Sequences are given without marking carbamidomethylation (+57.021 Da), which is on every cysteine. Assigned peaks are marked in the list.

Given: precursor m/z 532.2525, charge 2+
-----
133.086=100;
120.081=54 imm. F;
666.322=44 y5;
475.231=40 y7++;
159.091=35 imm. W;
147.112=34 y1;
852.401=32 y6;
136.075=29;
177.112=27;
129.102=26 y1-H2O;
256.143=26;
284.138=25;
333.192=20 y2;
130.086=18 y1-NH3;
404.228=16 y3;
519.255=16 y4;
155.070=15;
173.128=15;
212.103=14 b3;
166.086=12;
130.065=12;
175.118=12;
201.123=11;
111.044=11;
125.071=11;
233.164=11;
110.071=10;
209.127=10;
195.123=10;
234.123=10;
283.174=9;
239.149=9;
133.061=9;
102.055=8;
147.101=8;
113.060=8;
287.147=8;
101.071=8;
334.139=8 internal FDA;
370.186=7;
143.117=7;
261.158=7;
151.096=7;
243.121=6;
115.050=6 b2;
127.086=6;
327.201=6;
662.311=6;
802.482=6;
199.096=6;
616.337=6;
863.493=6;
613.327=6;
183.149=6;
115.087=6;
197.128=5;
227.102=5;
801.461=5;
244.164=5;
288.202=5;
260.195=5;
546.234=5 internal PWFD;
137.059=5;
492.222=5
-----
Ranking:
* GGPWFDAWK, very high, 99%
Molecular formula: C53H66N12O12; Calculated mass: 1062.4923 Da; Intensity explained: 40%; Cleavages seen: 7 of 8; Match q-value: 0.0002; Residues the ladder does not order: none

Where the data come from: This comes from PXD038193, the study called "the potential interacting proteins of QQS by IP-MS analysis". The sample was taken from Arabidopsis thaliana. Sample details: material: anthers; time: flower stage 12-15; genotype: wild type; extract: anti-FLAG immunoprecipitation. enzyme=trypsin. Run on LTQ, fragmented with HCD.